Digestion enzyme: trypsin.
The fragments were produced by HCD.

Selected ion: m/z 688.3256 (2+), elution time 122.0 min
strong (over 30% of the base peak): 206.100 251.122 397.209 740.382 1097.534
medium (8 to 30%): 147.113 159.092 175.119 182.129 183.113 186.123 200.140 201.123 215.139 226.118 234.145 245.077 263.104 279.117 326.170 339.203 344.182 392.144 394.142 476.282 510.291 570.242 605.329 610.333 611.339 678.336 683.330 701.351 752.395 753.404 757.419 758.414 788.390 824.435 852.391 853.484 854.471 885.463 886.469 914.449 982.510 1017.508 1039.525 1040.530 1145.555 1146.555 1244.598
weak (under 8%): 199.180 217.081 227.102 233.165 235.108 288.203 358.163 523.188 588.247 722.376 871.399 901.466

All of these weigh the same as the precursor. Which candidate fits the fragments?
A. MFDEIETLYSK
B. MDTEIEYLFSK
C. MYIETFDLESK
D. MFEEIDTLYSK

A - MFDEIETLYSK.

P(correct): 99%
Fragment ions: y1 (147.113); internal TL (215.139); internal DE-CO (217.081); y2 (234.145); internal FD-CO (235.108); internal DE (245.077); a2 (251.122); internal FD (263.104); b2 (279.117); internal IET-H2O (326.170); internal IET (344.182); internal DEI (358.163); internal FDE (392.144); b3 (394.142); y3 (397.209); y4 (510.291); b4 (523.188); y5 (611.339); y6-H2O (722.376); y6 (740.382); y8 (982.510); y9 (1097.534); y10 (1244.598)